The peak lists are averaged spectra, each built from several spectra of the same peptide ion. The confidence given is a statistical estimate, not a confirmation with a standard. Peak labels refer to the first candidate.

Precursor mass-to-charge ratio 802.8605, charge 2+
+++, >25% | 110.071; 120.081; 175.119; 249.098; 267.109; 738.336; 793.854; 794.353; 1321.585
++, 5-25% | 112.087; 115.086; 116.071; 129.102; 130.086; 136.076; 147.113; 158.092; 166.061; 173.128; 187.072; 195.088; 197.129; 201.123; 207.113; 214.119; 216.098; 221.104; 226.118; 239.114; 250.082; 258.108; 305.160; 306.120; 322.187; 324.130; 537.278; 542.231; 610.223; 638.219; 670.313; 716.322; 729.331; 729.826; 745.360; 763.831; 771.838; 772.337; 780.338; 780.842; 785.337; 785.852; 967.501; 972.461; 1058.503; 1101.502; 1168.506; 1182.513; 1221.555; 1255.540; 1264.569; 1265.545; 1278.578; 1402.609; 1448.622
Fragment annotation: 175.12 y1 +R, 322.19 y2 +F, 537.28 y5 +GAS, 967.50 y9, 738.34 y13(2+), 267.11 b2 +EH, 324.13 b3 +G, 638.22 b5 +YE[Cation:Na], 158.09 y1-NH3, 305.16 y2-NH3, 1101.50 y10-NH3, 1264.57 y11-NH3, 1321.59 y12-NH3, 729.33 y13-H2O(2+), 729.83 y13-NH3(2+), 249.10 b2-H2O, 306.12 b3-H2O, 239.11 a2, 610.22 a5, 793.85 precursor-H2O(2+), 794.35 precursor-NH3(2+), 173.13 int TV-CO, 195.09 int HG, 201.12 int TV, 216.10 int GAS, 110.07 Imm-H, 112.09 Imm-R-NH3, 120.08 Imm-F, 136.08 Imm-Y
Assignment: EHGYETVVMGASFR with a sodium ion in place of a proton (+21.982 Da); the site is not settled [99%]
Protein: Transaldolase B (talB, P0A870) | Taxon: Escherichia coli

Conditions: Sample organism: Escherichia coli. Precursor fragmentation: HCD.